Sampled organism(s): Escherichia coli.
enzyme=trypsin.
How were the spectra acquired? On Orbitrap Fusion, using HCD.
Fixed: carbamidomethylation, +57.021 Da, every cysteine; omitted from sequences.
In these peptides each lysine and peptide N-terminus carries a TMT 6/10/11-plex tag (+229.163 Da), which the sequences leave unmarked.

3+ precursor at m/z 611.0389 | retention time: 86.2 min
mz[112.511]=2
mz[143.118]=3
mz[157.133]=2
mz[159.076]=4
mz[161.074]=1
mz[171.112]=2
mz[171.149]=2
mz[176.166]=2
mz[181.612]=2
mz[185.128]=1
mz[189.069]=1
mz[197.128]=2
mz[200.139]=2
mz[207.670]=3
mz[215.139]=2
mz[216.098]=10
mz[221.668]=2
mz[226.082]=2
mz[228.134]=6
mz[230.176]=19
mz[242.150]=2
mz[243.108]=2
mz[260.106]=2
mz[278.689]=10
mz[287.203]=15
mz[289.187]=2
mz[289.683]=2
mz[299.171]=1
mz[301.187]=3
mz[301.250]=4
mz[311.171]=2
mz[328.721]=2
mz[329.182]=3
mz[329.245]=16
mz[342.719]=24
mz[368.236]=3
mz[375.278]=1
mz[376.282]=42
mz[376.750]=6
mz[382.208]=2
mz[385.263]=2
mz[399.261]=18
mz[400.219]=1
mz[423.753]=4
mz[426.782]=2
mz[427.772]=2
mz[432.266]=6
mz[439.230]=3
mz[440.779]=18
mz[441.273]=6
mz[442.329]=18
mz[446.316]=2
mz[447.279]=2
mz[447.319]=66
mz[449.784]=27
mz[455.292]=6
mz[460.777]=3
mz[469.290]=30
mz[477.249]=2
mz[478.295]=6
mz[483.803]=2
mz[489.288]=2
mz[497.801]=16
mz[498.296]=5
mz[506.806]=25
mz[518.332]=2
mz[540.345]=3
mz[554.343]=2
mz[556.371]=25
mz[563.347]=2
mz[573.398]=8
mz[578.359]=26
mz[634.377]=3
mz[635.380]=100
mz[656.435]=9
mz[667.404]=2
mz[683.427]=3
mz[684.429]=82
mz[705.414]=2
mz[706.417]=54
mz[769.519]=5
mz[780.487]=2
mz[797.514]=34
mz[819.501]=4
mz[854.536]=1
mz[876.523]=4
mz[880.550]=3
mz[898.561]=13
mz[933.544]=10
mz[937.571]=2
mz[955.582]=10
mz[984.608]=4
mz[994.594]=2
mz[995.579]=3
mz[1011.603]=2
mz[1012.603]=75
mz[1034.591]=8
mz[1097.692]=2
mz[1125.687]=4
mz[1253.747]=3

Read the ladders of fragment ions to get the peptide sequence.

Since the precursor at m/z 611.0389 has charge 3+, its neutral mass is 1830.095 Da.

y ions, from the C-terminus, starting at water plus a proton (19.018):
y1 376.282: +357.264 = K(+229.16)
y2 447.319: +71.037 = A
y3 578.359: +131.040 = M
y4 635.380: +57.021 = G
y5 706.417: +71.037 = A
y6 819.501: +113.084 = L/I
y7 876.523: +57.022 = G
y8 933.544: +57.021 = G
y9 1034.591: +101.047 = T
Mass difference, last y ion to MH+: 796.51 = residues not identified by this step

Beginning at a proton (1.007), read the b ions from the N-terminus:
b1 329.245: +328.238 = V with the terminal +229.16
b2 442.329: +113.084 = L/I
b3 556.371: +114.042 = N
b4 684.429: +128.058 = Q
b5 797.514: +113.085 = L/I
b6 898.561: +101.047 = T
b7 955.582: +57.021 = G
b8 1012.603: +57.021 = G
b9 1125.687: +113.084 = L/I
b? 1253.747: +128.060 = possibly Q, or A + G (order not shown)
From the last b ion to the whole peptide (MH+ - H2O): 559.34 = residues not identified by this step

Peptide matched to the spectrum: VINQLTGGLAGMAK, computed mass 1830.080 Da. The steps do not tell L from I, so the letters chosen there are not shown by the ladders.

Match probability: 0.99
Identified fragments:
  376.282 y1
  447.319 y2
  578.359 y3
  289.683 y3++
  635.380 y4
  706.417 y5
  819.501 y6
  876.523 y7
  933.544 y8
  1034.591 y9
  329.245 b1
  442.329 b2
  556.371 b3
  684.429 b4
  797.514 b5
  898.561 b6
  955.582 b7
  1012.603 b8
  1125.687 b9
  1253.747 b11
  667.404 b4-NH3
  780.487 b5-NH3
  880.550 b6-H2O
  937.571 b7-H2O
  994.594 b8-H2O
  995.579 b8-NH3
  301.250 a1
  656.435 a4
  769.519 a5
  984.608 a8
  1097.692 a9
  143.118 int GL-CO
  157.133 int LA-CO
  159.076 int TG
  161.074 int GM-CO
  171.112 int GL
  185.128 int LA
  189.069 int GM
  197.128 int LT-H2O
  200.139 int IN-CO
  215.139 int LT
  216.098 int TGG
  228.134 int IN
  242.150 int QL
  243.108 int NQ
  260.106 int AGM
  299.171 int GGLA
  329.182 int LTGG
  400.219 int QLTG